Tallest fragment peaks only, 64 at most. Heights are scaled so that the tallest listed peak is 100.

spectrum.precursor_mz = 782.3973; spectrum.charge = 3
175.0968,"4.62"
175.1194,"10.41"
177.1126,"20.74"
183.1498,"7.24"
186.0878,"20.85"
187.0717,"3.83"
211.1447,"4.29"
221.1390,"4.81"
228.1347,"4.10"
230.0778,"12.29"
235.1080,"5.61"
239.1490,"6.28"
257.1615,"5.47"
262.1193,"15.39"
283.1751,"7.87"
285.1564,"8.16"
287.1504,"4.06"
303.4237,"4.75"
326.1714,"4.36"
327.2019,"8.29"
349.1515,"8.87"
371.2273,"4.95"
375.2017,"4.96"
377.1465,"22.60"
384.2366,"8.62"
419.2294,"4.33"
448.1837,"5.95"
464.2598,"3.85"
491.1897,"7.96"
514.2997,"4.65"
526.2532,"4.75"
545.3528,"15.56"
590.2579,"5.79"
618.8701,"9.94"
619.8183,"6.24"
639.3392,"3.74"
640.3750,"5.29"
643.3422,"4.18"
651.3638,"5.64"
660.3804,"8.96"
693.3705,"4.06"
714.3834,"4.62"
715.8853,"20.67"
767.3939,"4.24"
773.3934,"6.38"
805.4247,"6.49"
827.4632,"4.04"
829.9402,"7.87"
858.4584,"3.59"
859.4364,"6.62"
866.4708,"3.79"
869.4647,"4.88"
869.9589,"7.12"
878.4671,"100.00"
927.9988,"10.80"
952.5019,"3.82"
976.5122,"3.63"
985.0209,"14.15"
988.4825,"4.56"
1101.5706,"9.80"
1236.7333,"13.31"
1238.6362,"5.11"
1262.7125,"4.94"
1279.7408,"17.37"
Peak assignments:
mz,ion
175.12,y1
545.35,y4
660.38,y5
651.36,y11²⁺
715.89,y12²⁺
773.39,y13²⁺
829.94,y14²⁺
878.47,y15²⁺
928.00,y16²⁺
985.02,y17²⁺
230.08,b2
377.15,b3
491.19,b4
590.26,b5
859.44,y7-NH3
869.46,y15-H2O²⁺
869.96,y15-NH3²⁺
976.51,y17-NH3²⁺
349.15,a3
183.15,int(PL-CO)
211.14,int(PL)
262.12,int(FN)
326.17,int(PLD)
526.25,int(PLDEA)
639.34,int(PLDEAL)
Best match: (+43.01)-ADFNVPLDEALQITDDTRIR [fairly confident, 85%] or other [doubtful, 15%]
PTMs: carbamylation on the N-terminus
Elemental formula: C100H161N29O36
Calculated monoisotopic mass: 2344.1659 Da
Precursor error: +1.8 ppm
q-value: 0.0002
Taxon: Candidatus Nitrospira
Observed mass: 2344.170 Da
Order taken from the database: A1-D2, A10-D15, T17-I19

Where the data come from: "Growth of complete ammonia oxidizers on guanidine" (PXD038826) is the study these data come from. In terms of species, the sample is from Candidatus Nitrospira inopinata. Digested with trypsin. Instrument: Q Exactive HF; fragmentation: HCD.